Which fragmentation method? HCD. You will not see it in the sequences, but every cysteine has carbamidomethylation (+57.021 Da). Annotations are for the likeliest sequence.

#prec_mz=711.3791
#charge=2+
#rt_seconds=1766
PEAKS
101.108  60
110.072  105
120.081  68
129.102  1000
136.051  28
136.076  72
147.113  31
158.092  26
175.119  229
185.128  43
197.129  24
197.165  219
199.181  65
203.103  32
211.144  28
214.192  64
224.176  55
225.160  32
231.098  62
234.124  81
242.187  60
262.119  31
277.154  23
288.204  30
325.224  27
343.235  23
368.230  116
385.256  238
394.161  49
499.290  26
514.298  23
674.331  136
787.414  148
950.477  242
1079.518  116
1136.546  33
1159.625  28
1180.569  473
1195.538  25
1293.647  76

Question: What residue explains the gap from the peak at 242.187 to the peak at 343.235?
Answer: The gap equals 101.048 and corresponds to threonine (T), which has a residue mass of 101.048.

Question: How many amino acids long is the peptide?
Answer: The peptide is 11 residues long.

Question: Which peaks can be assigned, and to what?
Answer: 175.119 [y1], 288.204 [y2], 385.256 [y3], 514.298 [y4], 674.331 [y5], 787.414 [y6], 950.477 [y7], 1079.518 [y8], 1180.569 [y9], 1293.647 [y10], 242.187 [b2], 343.235 [b3], 158.092 [y1-NH3], 368.230 [y3-NH3], 224.176 [b2-H2O], 225.160 [b2-NH3], 325.224 [b3-H2O], 101.108 [a1], 214.192 [a2], 203.103 [int TE-CO], 211.144 [int PL], 231.098 [int TE], 277.154 [int YL], 394.161 [int TEY], 136.076 [Imm-Y]

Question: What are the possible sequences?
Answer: KITEYLCEPLR
Confidence: 99%
Lower-ranked matches: none found

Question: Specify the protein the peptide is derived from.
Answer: AP-1 complex subunit beta-1 (AP1B1, Q10567), residues 117 to 127 (not unique: other genes encoding it, 1).

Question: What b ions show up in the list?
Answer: b2 and b3.

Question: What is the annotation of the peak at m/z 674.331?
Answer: Ion y5 is the peak at m/z 674.331: the last 5 residues (CEPLR), charge 1+.

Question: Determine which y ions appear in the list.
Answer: y1, y2, y3, y4, y5, y6, y7, y8, y9 and y10.